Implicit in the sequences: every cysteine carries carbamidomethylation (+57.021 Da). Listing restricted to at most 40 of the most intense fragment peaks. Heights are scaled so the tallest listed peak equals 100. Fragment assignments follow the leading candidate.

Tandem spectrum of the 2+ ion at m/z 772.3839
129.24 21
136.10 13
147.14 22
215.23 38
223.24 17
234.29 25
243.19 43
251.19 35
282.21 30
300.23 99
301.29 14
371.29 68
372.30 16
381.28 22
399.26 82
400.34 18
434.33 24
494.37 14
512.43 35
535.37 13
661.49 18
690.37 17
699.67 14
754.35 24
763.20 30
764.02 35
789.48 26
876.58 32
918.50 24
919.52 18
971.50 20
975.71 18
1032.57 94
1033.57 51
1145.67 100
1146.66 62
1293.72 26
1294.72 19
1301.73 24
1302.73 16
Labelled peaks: 147.14 -> y1 | 234.29 -> y2 | 434.33 -> y4 | 661.49 -> y6 | 789.48 -> y7 | 918.50 -> y8 | 1032.57 -> y9 | 1145.67 -> y10 | 1301.73 -> y12 | 243.19 -> b2 | 300.23 -> b3 | 399.26 -> b4 | 512.43 -> b5 | 129.24 -> y1-18 | 282.21 -> b3-18 | 381.28 -> b4-18 | 494.37 -> b5-18 | 1293.72 -> b12-17 | 215.23 -> a2 | 371.29 -> a4 | 763.20 -> p-18^2+ | 400.34 -> b4 isotope | 919.52 -> y8 isotope | 1033.57 -> y9 isotope | 1146.66 -> y10 isotope | 1294.72 -> b12-17 isotope | 1302.73 -> y12 isotope
Peptide: (+26.02)-ESGVINEQNLAESK
Reliability: 40%
Other possibilities: (+26.02)-ESGVINEQNIAESK 40%; another sequence or form 20%
Neutral mass: 1542.753 Da

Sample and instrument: The sample was taken from Arabidopsis thaliana. Sample details: material: seedlings; time: 10 days old. Enzyme used for proteolysis: trypsin. The mass spectrometer was Orbitrap Fusion. The fragment scans are low resolution (about ±0.5 m/z).